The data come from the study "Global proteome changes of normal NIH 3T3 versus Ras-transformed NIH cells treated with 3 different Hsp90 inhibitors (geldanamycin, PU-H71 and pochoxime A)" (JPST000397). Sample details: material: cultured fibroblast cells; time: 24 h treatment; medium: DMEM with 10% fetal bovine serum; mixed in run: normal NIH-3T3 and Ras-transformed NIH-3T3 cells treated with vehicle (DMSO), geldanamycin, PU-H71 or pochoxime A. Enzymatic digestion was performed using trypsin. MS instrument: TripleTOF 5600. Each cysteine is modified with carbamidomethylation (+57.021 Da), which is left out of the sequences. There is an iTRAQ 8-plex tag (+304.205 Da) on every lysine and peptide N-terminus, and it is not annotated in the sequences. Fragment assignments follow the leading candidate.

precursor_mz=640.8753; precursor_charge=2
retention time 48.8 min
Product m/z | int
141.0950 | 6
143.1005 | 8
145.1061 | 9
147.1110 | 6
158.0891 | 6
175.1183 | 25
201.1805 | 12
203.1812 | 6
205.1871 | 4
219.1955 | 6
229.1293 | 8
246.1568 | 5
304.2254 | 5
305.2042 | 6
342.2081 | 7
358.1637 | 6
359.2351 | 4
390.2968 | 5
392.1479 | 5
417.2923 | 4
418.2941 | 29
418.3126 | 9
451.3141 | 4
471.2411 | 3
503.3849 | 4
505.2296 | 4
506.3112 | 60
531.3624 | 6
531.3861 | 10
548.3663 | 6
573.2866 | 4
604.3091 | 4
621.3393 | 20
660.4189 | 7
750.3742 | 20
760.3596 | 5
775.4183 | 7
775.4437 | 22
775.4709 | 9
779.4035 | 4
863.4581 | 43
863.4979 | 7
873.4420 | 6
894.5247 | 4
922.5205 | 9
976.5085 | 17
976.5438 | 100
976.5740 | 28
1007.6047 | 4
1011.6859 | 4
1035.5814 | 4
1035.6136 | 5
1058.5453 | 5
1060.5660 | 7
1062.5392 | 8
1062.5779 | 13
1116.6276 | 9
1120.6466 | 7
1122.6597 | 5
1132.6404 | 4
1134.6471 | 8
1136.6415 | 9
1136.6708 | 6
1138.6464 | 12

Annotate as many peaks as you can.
{"175.1183": "y1", "229.1293": "y2-NH3", "246.1568": "y2", "342.2081": "y3-NH3", "359.2351": "y3", "390.2968": "a1", "418.2941": "b1", "503.3849": "a2", "505.2296": "int(IEDF)", "506.3112": "y4", "531.3861": "b2", "604.3091": "y5-NH3", "621.3393": "y5", "660.4189": "b3", "750.3742": "y6", "775.4437": "b4", "863.4581": "y7", "894.5247": "a5", "922.5205": "b5", "1007.6047": "a6", "1035.6136": "b6"}

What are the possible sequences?
LIEDFLAR
Match probability: 0.99

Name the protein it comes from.
Trafficking protein particle complex subunit 3 (Trappc3, O55013), residues 55 to 62.

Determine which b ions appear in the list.
b1, b2, b3, b4, b5 and b6.

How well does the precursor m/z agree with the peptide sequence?
The m/z should be 640.8794 in theory, so the error is -6.4 ppm.

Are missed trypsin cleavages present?
Missed sites: 0.